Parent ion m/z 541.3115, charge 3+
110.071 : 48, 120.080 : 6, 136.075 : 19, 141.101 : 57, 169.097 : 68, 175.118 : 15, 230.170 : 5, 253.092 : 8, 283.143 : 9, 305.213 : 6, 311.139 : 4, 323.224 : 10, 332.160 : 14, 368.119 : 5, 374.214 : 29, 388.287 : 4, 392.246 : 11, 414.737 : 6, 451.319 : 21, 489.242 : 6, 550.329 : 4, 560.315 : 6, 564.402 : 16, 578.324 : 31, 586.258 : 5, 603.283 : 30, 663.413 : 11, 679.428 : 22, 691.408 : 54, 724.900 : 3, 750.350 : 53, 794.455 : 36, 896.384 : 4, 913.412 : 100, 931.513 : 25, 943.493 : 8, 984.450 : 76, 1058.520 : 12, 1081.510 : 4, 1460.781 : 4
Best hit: (+304.21)-SWLHN(+0.98)DLK(+304.21)
Certainty: very strong, 99%
Other contenders: -
PTMs: a TMTpro tag on the N-terminus, deamidation on N5 and a TMTpro tag on K8 | Theoretical neutral mass: 1620.9121 Da | Precursor mass error: +0.4 ppm | Intensity explained: 37% | Taxon: Mus musculus | Stretches of unproven order: none
Interpreted peaks:
m/z 110.071: H immonium
m/z 305.213: intact tag
m/z 368.119: internal-HN(+0.98)D
m/z 392.246: b1
m/z 414.737: b4++
m/z 451.319: y1
m/z 550.329: a2
m/z 560.315: b2-H2O
m/z 564.402: y2
m/z 578.324: b2
m/z 663.413: a3
m/z 679.428: y3
m/z 691.408: b3
m/z 794.455: y4
m/z 931.513: y5
m/z 943.493: b5
m/z 1058.520: b6

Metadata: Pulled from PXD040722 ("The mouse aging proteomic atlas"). The sample under study is from Mus musculus. Experimental condition: strain: C57BL/6J; genotype: wild type; mixed in run: ages 6, 15, 24 and 30 months. The proteins had been digested by trypsin. Which instrument? Orbitrap Fusion Lumos.